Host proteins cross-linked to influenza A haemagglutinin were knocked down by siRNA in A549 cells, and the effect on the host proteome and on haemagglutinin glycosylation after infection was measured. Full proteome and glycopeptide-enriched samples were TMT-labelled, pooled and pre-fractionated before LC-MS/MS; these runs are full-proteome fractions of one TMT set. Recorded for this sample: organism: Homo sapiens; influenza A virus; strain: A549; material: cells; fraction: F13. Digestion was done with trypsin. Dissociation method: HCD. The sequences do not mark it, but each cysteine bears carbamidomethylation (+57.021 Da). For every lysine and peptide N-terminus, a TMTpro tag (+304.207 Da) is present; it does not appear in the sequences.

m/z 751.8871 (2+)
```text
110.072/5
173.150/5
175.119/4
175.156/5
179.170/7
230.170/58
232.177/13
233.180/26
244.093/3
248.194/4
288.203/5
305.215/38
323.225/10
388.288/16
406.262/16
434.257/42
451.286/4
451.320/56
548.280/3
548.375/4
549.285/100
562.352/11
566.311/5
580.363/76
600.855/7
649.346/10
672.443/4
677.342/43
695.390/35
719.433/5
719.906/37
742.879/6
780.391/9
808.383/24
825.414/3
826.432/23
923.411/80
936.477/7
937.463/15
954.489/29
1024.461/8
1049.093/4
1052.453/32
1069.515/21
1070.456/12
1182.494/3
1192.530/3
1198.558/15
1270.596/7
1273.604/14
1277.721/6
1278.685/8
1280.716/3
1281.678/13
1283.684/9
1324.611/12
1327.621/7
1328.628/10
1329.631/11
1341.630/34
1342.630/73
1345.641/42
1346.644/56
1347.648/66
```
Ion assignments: y1 = 451.320, y2 = 580.363, y3 = 695.390, y4 = 826.432, y5 = 954.489, y6 = 1069.515, b1 = 434.257, b2 = 549.285, b3 = 677.342, b4 = 808.383, b5 = 923.411, b6 = 1052.453, y2-H2O = 562.352, y5-H2O = 936.477, y5-NH3 = 937.463, a1 = 406.262, a3 = 649.346, a4 = 780.391, a6 = 1024.461, prec-H2O^2+ = 742.879, int. DQ = 244.093, whole tag = 305.215
Top candidate: EDQMDEK (99%)
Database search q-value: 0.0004 | Source protein: GPI-anchor transamidase (PIGK, Q92643) | Location: 332-338 | Measured neutral mass: 1501.760 Da